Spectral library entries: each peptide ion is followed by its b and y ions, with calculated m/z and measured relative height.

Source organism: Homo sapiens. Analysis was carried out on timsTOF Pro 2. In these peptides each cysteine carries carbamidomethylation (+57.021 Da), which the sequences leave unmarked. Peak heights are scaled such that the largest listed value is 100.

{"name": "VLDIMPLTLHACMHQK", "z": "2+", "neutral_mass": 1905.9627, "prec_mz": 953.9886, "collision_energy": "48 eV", "peak_list": [[441.271, 79, "b4"], [774.339, 61, "y6"], [911.397, 100, "y7"], [1125.529, 60, "y9"], [1133.639, 63, "b10"], [1335.666, 29, "y11"], [1466.707, 46, "y12"]]}

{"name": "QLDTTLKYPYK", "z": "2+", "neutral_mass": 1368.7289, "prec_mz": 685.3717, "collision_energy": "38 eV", "peak_list": [[407.229, 78, "y3"], [570.292, 55, "y4"], [811.471, 9, "y6"], [912.519, 100, "y7"], [963.515, 85, "b8"], [1128.594, 52, "y9"]]}

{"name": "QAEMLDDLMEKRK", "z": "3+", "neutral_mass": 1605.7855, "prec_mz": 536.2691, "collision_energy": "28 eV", "peak_list": [[303.214, 23, "y2"], [346.200, 23, "y5²⁺"], [402.742, 13, "y6²⁺"], [431.309, 22, "y3"], [460.186, 24, "b4"], [460.255, 27, "y7²⁺"], [517.769, 100, "y8²⁺"], [560.352, 21, "y4"], [574.311, 72, "y9²⁺"], [639.831, 45, "y10²⁺"], [688.297, 18, "b6"], [691.392, 24, "y5"], [704.352, 45, "y11²⁺"], [739.871, 24, "y12²⁺"], [803.324, 13, "b7"], [804.476, 11, "y6"], [916.408, 18, "b8"], [919.503, 12, "y7"], [1034.530, 16, "y8"], [1147.614, 11, "y9"], [1278.654, 12, "y10"]]}

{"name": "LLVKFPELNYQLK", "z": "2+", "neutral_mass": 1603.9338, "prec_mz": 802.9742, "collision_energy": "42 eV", "peak_list": [[227.175, 36, "b2"], [260.197, 31, "y2"], [326.244, 33, "b3"], [388.255, 100, "y3"], [454.339, 19, "b4"], [551.319, 10, "y4"], [601.407, 56, "b5"], [665.362, 4, "y5"], [778.446, 27, "y6"], [827.503, 8, "b7"], [907.488, 27, "y7"], [940.587, 25, "b8"], [1004.541, 57, "y8"], [1054.630, 25, "b9"], [1151.609, 54, "y9"], [1217.693, 28, "b10"], [1279.704, 35, "y10"], [1345.751, 15, "b11"], [1378.773, 19, "y11"], [1458.836, 25, "b12"]]}

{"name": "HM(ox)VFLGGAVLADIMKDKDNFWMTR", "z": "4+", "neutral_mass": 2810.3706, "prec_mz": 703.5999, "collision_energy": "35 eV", "peak_list": [[285.102, 26, "b2"], [379.686, 65, "b7²⁺"], [384.170, 26, "b3"], [407.207, 50, "y3"], [415.205, 39, "b8²⁺"], [464.739, 63, "b9²⁺"], [521.281, 40, "b10²⁺"], [531.238, 26, "b4"], [593.286, 22, "y4"], [606.777, 46, "y9²⁺"], [644.323, 27, "b5"], [670.824, 36, "y10²⁺"], [701.344, 43, "b6"], [736.345, 21, "y11²⁺"], [740.355, 27, "y5"], [758.365, 71, "b7"], [792.887, 40, "y12²⁺"], [829.403, 86, "b8"], [850.400, 22, "y13²⁺"], [854.398, 23, "y6"], [885.919, 48, "y14²⁺"], [928.471, 39, "b9"], [942.461, 100, "y15²⁺"], [969.425, 43, "y7"], [991.995, 63, "y16²⁺"], [1041.555, 33, "b10"], [1056.024, 36, "y18²⁺"], [1084.535, 38, "y19²⁺"], [1097.520, 22, "y8"], [1112.592, 21, "b11"], [1141.077, 39, "y20²⁺"], [1212.547, 65, "y9"], [1214.611, 15, "y21²⁺"], [1227.619, 26, "b12"], [1340.642, 19, "y10"], [1471.682, 14, "y11"]]}

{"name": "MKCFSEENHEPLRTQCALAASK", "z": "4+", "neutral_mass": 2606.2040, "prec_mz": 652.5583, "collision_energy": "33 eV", "peak_list": [[420.173, 35, "b3"], [646.755, 100, "b10²⁺"], [658.361, 93, "y12²⁺"], [720.371, 37, "y7"], [783.316, 43, "b6"], [1094.526, 59, "y19²⁺"]]}

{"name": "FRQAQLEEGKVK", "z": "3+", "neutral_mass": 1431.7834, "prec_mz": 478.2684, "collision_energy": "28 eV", "peak_list": [[216.621, 100, "b3²⁺"], [316.169, 36, "b5²⁺"], [345.195, 67, "y6²⁺"], [431.298, 36, "y4"], [432.235, 33, "b3"], [503.272, 46, "b4"], [560.340, 52, "y5"], [631.331, 57, "b5"], [689.383, 41, "y6"], [744.415, 42, "b6"], [802.467, 51, "y7"], [873.458, 35, "b7"], [1002.500, 35, "b8"]]}

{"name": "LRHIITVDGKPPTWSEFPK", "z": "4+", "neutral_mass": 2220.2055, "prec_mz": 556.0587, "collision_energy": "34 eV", "peak_list": [[244.166, 48, "y2"], [270.192, 44, "b2"], [407.251, 51, "b3"], [496.248, 64, "y8²⁺"], [520.335, 43, "b4"], [544.774, 62, "y9²⁺"], [567.343, 47, "b10²⁺"], [607.309, 68, "y5"], [633.419, 54, "b5"], [714.920, 47, "b13²⁺"], [734.467, 28, "b6"], [793.388, 52, "y6"], [794.904, 36, "y14²⁺"], [851.475, 60, "b15²⁺"], [894.436, 41, "y7"], [948.562, 42, "b8"], [991.488, 23, "y8"], [1088.541, 100, "y9"], [1133.679, 32, "b10"], [1273.658, 27, "y11"]]}

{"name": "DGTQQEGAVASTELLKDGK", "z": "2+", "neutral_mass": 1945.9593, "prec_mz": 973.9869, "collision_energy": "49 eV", "peak_list": [[716.285, 54, "b7"], [886.390, 84, "b9"], [903.515, 100, "y8"], [1061.584, 80, "y10"], [1160.652, 92, "y11"], [1545.812, 18, "y15"]]}

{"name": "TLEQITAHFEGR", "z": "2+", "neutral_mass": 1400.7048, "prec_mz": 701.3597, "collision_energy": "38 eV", "peak_list": [[215.139, 100, "b2"], [232.140, 76, "y2"], [344.182, 59, "b3"], [361.183, 48, "y3"], [472.240, 62, "b4"], [508.251, 85, "y4"], [585.324, 38, "b5"], [645.310, 94, "y5"], [686.372, 66, "b6"], [716.347, 88, "y6"], [757.409, 27, "b7"], [817.395, 90, "y7"], [894.468, 38, "b8"], [930.479, 81, "y8"], [1041.536, 22, "b9"], [1058.538, 56, "y9"], [1170.579, 44, "b10"], [1187.580, 55, "y10"]]}

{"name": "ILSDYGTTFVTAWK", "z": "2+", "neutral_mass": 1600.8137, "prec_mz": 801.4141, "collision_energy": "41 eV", "peak_list": [[314.207, 32, "b3"], [333.192, 21, "y2"], [404.229, 67, "y3"], [429.234, 53, "b4"], [505.277, 38, "y4"], [592.298, 88, "b5"], [649.319, 74, "b6"], [750.367, 42, "b7"], [751.414, 4, "y6"], [852.461, 100, "y7"], [953.509, 31, "y8"], [1010.531, 25, "y9"], [1173.594, 25, "y10"], [1288.621, 32, "y11"], [1375.653, 24, "y12"]]}

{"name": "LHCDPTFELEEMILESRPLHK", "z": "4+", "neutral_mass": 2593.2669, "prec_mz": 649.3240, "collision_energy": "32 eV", "peak_list": [[397.256, 60, "y3"], [411.181, 69, "b3"], [500.713, 61, "b8²⁺"], [526.208, 82, "b4"], [546.830, 73, "y9²⁺"], [557.255, 82, "b9²⁺"], [676.871, 92, "y11²⁺"], [724.308, 21, "b6"], [737.442, 90, "y6"], [741.393, 100, "y12²⁺"], [797.935, 38, "y13²⁺"], [862.456, 82, "y14²⁺"], [866.484, 21, "y7"], [871.377, 35, "b7"], [979.568, 47, "y8"], [1000.419, 66, "b8"], [1113.503, 92, "b9"], [1223.693, 54, "y10"]]}

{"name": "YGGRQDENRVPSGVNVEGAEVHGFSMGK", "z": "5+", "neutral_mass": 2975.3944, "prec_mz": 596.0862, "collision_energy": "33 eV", "peak_list": [[624.788, 69, "y12²⁺"], [626.297, 43, "y6"], [677.300, 100, "b6"], [708.834, 72, "b13²⁺"], [731.343, 62, "y14²⁺"], [763.356, 71, "y7"], [862.424, 81, "y8"], [957.956, 58, "b18²⁺"], [991.467, 41, "y9"], [1119.525, 60, "y11"]]}

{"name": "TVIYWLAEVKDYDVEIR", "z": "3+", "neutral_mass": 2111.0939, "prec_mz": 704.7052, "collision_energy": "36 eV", "peak_list": [[314.207, 98, "b3"], [477.271, 47, "b4"], [516.314, 90, "y4"], [568.801, 88, "y9²⁺"], [668.841, 67, "y11²⁺"], [725.383, 72, "y12²⁺"], [776.434, 96, "b6"], [794.404, 49, "y6"], [818.422, 100, "y13²⁺"], [899.954, 64, "y14²⁺"], [909.431, 61, "y7"], [956.496, 84, "y15²⁺"], [1037.526, 40, "y8"], [1265.637, 40, "y10"], [1336.674, 53, "y11"]]}